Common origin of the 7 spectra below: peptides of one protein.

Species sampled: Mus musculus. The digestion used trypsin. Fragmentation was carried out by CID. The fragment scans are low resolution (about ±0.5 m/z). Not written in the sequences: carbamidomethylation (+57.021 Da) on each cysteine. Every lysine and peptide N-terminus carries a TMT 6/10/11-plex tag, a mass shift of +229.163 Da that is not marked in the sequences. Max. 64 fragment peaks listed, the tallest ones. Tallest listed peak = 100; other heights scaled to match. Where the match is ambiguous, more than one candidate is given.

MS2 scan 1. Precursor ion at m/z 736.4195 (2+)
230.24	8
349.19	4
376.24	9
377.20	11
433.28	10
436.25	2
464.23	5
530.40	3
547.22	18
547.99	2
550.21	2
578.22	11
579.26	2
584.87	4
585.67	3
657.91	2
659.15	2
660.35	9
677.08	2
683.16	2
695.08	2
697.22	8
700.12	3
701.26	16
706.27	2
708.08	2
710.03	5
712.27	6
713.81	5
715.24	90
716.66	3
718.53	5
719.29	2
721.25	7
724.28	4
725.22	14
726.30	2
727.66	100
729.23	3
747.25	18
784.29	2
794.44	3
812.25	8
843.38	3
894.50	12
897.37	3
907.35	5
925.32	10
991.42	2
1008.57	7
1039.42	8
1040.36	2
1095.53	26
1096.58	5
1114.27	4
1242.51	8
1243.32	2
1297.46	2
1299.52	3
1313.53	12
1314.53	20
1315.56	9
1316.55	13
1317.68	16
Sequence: FSNFSINGK
Probability: 99%
Explained peaks:
727.66 → prec-H2O 2+
1095.53 → y8
547.22 → y3
747.25 → y5
725.22 → b4
894.50 → y6
578.22 → b3
377.20 → b1
925.32 → b6
433.28 → y2
376.24 → y1
660.35 → y4
812.25 → b5
697.22 → a4
1039.42 → b7
1008.57 → y7
907.35 → b6-H2O
464.23 → b2
349.19 → a1
729.23 → y5-H2O
794.44 → b5-H2O
897.37 → a6
1040.36 → b7 iso1
726.30 → b4 iso1
436.25 → a2
579.26 → b3 iso1
991.42 → y7-NH3
550.21 → a3

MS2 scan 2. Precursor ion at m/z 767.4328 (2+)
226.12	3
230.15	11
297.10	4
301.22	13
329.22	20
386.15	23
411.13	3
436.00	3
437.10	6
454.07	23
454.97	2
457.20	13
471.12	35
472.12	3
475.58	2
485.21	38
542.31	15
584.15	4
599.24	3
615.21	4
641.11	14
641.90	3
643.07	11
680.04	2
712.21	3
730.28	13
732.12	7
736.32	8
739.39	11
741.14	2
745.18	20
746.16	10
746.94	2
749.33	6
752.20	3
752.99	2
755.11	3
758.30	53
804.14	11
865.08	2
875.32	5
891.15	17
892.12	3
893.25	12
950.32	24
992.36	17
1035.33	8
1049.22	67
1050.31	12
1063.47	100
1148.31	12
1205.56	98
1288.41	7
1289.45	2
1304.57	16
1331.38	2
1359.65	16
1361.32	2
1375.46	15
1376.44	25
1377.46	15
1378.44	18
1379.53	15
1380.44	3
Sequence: VGVGTSYGLPQAR
Probability: 99%
Explained peaks:
1063.47 → b9
1205.56 → y12
1049.22 → y10
758.30 → prec-H2O 2+
485.21 → b3
471.12 → y4
950.32 → b8
454.07 → y4-NH3
386.15 → b2
329.22 → b1
992.36 → y9
1359.65 → b12
542.31 → b4
641.11 → y6
730.28 → b6
457.20 → a3
301.22 → a1
893.25 → b7
1050.31 → y10 iso1
437.10 → y8-H2O 2+
875.32 → b7-H2O
615.21 → a5
584.15 → y5
712.21 → b6-H2O
472.12 → y4 iso1
454.97 → y4-NH3 iso1

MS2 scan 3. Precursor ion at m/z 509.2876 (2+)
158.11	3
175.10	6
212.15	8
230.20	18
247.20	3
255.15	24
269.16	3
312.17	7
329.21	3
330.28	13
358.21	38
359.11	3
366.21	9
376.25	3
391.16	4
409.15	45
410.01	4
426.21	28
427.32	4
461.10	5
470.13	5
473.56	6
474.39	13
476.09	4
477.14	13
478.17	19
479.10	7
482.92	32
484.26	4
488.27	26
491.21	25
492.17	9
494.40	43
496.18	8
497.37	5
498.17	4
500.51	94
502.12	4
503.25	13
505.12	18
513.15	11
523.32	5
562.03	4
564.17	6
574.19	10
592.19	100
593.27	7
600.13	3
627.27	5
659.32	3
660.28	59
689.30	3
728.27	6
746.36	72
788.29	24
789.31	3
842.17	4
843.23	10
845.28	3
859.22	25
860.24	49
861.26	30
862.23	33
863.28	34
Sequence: QFSPGPR
Probability: 99%
Explained peaks:
592.19 → b3
500.51 → prec-H2O 2+
746.36 → b5
660.28 → y6
409.15 → y4-NH3
358.21 → b1
426.21 → y4
488.27 → b2-NH3
255.15 → y2-NH3
505.12 → b2
330.28 → a1
477.14 → a2
513.15 → y5
574.19 → b3-H2O
496.18 → y5-NH3
312.17 → y3-NH3
593.27 → b3 iso1
175.10 → y1
728.27 → b5-H2O
427.32 → y4 iso1
410.01 → y4-NH3 iso1
158.11 → y1-NH3
329.21 → y3
359.11 → b1 iso1
689.30 → b4

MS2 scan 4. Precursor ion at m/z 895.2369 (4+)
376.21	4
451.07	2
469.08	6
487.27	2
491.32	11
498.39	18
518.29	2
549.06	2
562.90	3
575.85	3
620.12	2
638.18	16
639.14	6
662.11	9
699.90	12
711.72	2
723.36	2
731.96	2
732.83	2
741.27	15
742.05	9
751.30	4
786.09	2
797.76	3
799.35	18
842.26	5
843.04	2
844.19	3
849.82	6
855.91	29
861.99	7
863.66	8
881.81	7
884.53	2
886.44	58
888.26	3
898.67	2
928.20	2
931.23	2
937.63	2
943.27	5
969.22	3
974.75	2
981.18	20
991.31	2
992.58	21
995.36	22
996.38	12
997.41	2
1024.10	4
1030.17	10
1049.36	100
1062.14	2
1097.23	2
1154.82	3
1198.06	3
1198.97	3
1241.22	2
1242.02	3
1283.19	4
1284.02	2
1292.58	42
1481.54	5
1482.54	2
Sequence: DNGPLITLADEKEELPNSSTPFLFDK
Probability: 99%
Explained peaks:
1049.36 → b15 2+
1292.58 → b20 2+
995.36 → y6
992.58 → b14 2+
498.39 → y6 2+
638.18 → y3
741.27 → y11 2+
996.38 → y6 iso1
491.32 → y2
639.14 → y3 iso1
1481.54 → y11
751.30 → y4
1283.19 → b20-H2O 2+
1198.06 → b18 2+
797.76 → y12 2+
1154.82 → b17 2+
1482.54 → y11 iso1
928.20 → b13 2+

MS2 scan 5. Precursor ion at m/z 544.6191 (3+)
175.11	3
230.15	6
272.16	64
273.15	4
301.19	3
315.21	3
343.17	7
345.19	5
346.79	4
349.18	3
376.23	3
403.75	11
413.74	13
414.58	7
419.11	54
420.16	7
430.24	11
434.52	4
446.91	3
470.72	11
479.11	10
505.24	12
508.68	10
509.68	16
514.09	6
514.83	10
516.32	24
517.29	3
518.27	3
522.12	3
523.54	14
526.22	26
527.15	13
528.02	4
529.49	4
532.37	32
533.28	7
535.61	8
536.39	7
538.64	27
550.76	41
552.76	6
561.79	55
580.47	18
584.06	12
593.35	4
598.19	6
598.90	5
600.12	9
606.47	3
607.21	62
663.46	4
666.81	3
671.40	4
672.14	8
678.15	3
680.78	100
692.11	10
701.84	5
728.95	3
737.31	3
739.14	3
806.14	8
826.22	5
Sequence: ALEGPENCLFPR
Probability: 99%
Explained peaks:
680.78 → b10 2+
272.16 → y2
607.21 → b9 2+
419.11 → y3
550.76 → b8 2+
532.37 → y4
538.64 → prec-H2O 3+
413.74 → b6 2+
403.75 → y6 2+
470.72 → b7 2+
692.11 → y5
600.12 → b4
806.14 → y6
420.16 → y3 iso1
533.28 → y4 iso1
826.22 → b6
301.19 → b1
175.11 → y1

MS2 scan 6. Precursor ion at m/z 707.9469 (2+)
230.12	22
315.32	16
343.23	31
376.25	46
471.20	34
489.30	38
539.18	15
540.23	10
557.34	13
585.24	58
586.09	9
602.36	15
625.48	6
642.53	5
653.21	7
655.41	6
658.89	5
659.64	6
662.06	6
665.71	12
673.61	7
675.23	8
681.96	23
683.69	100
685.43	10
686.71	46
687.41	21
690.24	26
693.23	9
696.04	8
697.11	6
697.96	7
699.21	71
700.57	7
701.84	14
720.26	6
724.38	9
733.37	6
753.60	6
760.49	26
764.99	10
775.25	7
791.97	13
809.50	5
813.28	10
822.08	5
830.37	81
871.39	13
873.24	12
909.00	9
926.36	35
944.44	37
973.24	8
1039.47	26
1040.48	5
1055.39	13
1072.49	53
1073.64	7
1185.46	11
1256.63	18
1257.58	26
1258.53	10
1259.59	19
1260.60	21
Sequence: IQNPMILK
Probability: 99%
Explained peaks:
830.37 → y5
699.21 → prec-H2O 2+
585.24 → b3
1072.49 → y7
376.25 → y1
489.30 → y2
944.44 → y6
926.36 → b6
471.20 → b2
343.23 → b1
1039.47 → b7
602.36 → y3
557.34 → a3
1055.39 → y7-NH3
813.28 → b5
586.09 → b3 iso1
1073.64 → y7 iso1
733.37 → y4
1040.48 → b7 iso1

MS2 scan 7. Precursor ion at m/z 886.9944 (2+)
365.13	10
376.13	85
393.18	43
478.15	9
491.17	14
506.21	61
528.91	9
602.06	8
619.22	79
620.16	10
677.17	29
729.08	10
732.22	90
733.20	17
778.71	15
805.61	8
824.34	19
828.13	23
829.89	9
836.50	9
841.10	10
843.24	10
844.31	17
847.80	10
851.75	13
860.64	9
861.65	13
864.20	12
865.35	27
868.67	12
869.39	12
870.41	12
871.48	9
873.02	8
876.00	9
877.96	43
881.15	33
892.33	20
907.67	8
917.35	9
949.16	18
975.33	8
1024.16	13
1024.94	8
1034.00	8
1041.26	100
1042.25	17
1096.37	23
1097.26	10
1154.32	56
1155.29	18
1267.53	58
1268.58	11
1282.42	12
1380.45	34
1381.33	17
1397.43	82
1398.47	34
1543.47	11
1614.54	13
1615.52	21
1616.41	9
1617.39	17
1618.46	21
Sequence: YILICGFWDK
Probability: 99%
Explained peaks:
1041.26 → y6
732.22 → b4
376.13 → y1
1397.43 → b9
619.22 → b3
506.21 → b2
1267.53 → y8
1154.32 → y7
393.18 → b1
877.96 → prec-H2O 2+
1380.45 → y9
1398.47 → b9 iso1
881.15 → y5
677.17 → y3
1096.37 → b7
892.33 → b5
824.34 → y4
1155.29 → y7 iso1
949.16 → b6
733.20 → b4 iso1
1381.33 → y9 iso1
1042.25 → y6 iso1
491.17 → y2
1282.42 → b8
1268.58 → y8 iso1
620.16 → b3 iso1
365.13 → a1
1097.26 → b7 iso1
478.15 → a2

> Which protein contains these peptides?
Neurobeachin (Nbea, Q9EPN1).